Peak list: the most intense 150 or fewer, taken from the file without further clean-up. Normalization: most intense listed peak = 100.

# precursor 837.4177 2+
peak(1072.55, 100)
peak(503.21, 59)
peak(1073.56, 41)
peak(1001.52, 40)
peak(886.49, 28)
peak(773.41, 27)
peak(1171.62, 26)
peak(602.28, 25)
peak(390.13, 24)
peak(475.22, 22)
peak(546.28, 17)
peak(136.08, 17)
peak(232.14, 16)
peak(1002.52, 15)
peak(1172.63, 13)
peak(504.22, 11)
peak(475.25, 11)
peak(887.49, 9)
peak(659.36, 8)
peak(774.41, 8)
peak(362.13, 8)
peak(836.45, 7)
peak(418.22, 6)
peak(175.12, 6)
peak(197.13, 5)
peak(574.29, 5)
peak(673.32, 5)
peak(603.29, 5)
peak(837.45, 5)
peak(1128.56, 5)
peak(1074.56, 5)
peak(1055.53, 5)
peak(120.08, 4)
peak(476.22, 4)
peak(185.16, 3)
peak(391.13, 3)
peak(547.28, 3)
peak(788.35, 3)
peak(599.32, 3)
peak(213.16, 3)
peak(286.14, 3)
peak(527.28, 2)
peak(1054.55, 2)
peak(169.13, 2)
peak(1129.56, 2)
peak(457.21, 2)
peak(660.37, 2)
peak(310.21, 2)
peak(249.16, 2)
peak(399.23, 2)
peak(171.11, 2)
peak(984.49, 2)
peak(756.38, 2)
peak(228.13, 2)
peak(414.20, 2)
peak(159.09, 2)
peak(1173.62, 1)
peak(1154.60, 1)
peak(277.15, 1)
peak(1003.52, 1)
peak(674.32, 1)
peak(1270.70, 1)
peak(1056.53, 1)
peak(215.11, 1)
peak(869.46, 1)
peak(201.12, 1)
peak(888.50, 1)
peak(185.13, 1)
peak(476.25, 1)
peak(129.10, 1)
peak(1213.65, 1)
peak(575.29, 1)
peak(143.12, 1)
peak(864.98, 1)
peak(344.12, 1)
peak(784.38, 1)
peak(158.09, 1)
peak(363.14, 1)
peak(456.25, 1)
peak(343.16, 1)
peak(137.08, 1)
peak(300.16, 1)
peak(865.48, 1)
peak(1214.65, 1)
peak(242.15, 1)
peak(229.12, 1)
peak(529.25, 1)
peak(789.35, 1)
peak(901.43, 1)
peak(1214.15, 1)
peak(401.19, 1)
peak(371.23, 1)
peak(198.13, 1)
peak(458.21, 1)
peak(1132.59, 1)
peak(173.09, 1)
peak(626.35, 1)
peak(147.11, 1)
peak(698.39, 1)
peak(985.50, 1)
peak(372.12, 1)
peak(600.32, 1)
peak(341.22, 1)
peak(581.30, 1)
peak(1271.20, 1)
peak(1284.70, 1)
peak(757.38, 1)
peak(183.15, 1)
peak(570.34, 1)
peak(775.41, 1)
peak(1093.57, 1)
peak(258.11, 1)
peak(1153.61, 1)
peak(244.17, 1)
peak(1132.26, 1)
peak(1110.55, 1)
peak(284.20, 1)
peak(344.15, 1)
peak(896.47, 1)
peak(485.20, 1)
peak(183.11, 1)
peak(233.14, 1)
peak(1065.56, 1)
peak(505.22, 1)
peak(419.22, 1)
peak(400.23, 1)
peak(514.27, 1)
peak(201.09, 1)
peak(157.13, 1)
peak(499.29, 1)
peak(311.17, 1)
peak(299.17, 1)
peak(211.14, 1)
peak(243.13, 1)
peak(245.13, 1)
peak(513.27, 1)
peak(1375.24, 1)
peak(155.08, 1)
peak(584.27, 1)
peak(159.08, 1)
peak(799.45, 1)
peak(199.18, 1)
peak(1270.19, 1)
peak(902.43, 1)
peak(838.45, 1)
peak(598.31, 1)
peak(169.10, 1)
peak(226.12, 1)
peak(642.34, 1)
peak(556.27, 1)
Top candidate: [Gln->pyro-Glu]-QDYLVADINLAGWGR - 99%
PTMs: cyclisation to pyroglutamate on the N-terminus
Calculated mass: 1672.8209 Da
Mass error: -0.0 ppm
Explained intensity: 90%
Cleavages seen: 12 of 14
Protein match: Adenosylhomocysteinase (ahcY, Q0KF25)
Neutral mass: 1672.821 Da
Fragment ions: 136.08 (Imm-Y), 137.08 (Imm-Y isotope), 143.12 (int. VA-CO), 157.13 (int. LA-CO), 158.09 (y1-NH3), 159.09 (Imm-W), 171.11 (int. VA), 175.12 (y1), 185.13 (int. LA), 185.16 (int. LV-CO), 201.12 (int. DI-CO), 213.16 (int. LV), 215.11 (y2-NH3), 228.13 (int. IN), 229.12 (int. DI), 232.14 (y2), 233.14 (y2 isotope), 242.15 (int. LAG), 249.16 (int. YL-CO), 277.15 (int. YL), 284.20 (int. LVA), 286.14 (int. VAD), 299.17 (int. NLA), 300.16 (int. ADI), 341.22 (int. INL), 343.16 (int. DIN), 362.13 (a3), 363.14 (a3 isotope), 372.12 (b3-H2O), 390.13 (b3), 391.13 (b3 isotope), 399.23 (int. LVAD), 400.23 (int. LVAD isotope), 401.19 (y3-NH3), 414.20 (int. ADIN), 418.22 (y3), 419.22 (y3 isotope), 456.25 (int. DINL), 475.22 (a4), 475.25 (y4), 476.22 (a4 isotope), 476.25 (y4 isotope), 485.20 (b4-H2O), 503.21 (b4), 504.22 (b4 isotope), 505.22 (b4 2nd isotope), 529.25 (y5-NH3), 546.28 (y5), 547.28 (y5 isotope), 574.29 (a5), 575.29 (a5 isotope), 584.27 (b5-H2O), 602.28 (b5), 603.29 (b5 isotope), 642.34 (y6-NH3), 659.36 (y6), 660.37 (y6 isotope), 673.32 (b6), 674.32 (b6 isotope), 756.38 (y7-NH3), 757.38 (y7-NH3 isotope), 773.41 (y7), 774.41 (y7 isotope), 775.41 (y7 2nd isotope), 788.35 (b7), 789.35 (b7 isotope), 869.46 (y8-NH3), 886.49 (y8), 887.49 (y8 isotope), 888.50 (y8 2nd isotope), 901.43 (b8), 902.43 (b8 isotope), 984.49 (y9-NH3), 985.50 (y9-NH3 isotope), 1001.52 (y9), 1002.52 (y9 isotope), 1003.52 (y9 2nd isotope), 1054.55 (y10-H2O), 1055.53 (y10-NH3), 1056.53 (y10-NH3 isotope), 1072.55 (y10), 1073.56 (y10 isotope), 1074.56 (y10 2nd isotope), 1110.55 (b10-H2O), 1128.56 (b10), 1129.56 (b10 isotope), 1153.61 (y11-H2O), 1154.60 (y11-NH3), 1171.62 (y11), 1172.63 (y11 isotope), 1173.62 (y11 2nd isotope), 1284.70 (y12)

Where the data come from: The biological source of the sample is Cupriavidus necator H16. Sample conditions: strain: H16 (DSM 428); genome: GCA_000009285.2; material: whole cells; setting: chemostat steady state; medium: minimal medium, ammonium limitation (fructose carbon source); dilution rate: 0.25 per hour. Proteolysis was carried out with trypsin. MS instrument: Q Exactive HF | fragmentation: HCD.